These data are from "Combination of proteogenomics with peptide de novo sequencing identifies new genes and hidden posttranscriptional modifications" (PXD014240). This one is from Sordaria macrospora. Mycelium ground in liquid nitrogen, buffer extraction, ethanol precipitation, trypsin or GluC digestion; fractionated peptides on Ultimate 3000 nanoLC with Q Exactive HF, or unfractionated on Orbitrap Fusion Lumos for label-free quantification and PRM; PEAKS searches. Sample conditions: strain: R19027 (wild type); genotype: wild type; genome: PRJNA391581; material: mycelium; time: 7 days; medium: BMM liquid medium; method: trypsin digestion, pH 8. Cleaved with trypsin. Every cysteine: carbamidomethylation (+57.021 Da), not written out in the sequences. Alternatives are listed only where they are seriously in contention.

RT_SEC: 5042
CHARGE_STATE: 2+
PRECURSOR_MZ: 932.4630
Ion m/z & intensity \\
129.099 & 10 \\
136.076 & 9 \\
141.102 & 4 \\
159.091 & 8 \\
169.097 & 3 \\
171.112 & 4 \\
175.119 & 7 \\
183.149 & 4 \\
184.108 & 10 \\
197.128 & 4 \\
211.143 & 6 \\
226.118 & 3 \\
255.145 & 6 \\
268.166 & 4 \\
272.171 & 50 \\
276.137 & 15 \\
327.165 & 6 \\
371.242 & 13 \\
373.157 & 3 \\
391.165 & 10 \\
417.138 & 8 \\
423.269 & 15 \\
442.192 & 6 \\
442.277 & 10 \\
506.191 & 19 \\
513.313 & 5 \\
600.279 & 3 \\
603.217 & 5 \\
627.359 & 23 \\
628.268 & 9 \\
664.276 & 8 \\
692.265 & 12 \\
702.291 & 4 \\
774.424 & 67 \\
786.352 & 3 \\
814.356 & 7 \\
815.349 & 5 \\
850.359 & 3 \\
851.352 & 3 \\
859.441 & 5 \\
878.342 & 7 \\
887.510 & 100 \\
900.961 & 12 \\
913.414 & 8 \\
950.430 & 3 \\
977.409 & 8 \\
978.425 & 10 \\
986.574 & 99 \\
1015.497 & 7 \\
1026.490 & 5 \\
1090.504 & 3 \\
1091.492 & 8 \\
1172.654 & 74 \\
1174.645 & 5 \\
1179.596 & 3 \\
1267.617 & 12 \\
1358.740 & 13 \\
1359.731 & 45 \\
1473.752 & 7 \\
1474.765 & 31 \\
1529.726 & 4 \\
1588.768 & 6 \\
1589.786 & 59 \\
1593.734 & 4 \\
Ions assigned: 175.119 [y_1] | 272.171 [y_2] | 371.242 [y_3] | 442.277 [y_4] | 513.313 [y_5] | 627.359 [y_6] | 774.424 [y_7] | 887.510 [y_8] | 986.574 [y_9] | 1172.654 [y_10] | 1358.740 [y_11] | 1473.752 [y_12] | 1588.768 [y_13] | 276.137 [b_2] | 391.165 [b_3] | 506.191 [b_4] | 692.265 [b_5] | 878.342 [b_6] | 977.409 [b_7] | 1090.504 [b_8] | 255.145 [y_2-NH3] | 327.165 [b_3-CH4SO] | 373.157 [b_3-H2O] | 442.192 [b_4-CH4SO] | 628.268 [b_5-CH4SO] | 814.356 [b_6-CH4SO] | 913.414 [b_7-CH4SO] | 664.276 [a_5] | 850.359 [a_6] | 171.112 [internal AV] | 197.128 [internal VP] | 268.166 [internal AVP] | 417.138 [internal DDW] | 603.217 [internal DDWW] | 159.091 [immonium W]
What it could be:
#1 M[Oxidation]KDDWWVIFNAAVPR, probability 99%
Formula: C87H126N22O22S; Monoisotopic mass: 1862.9138 Da; Precursor mass error: -1.2 ppm; Bond coverage: 13 of 14; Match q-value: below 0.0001; Protein's organism: Sordaria macrospora; Observed mass: 1862.911 Da; Order taken from the database: M1-K2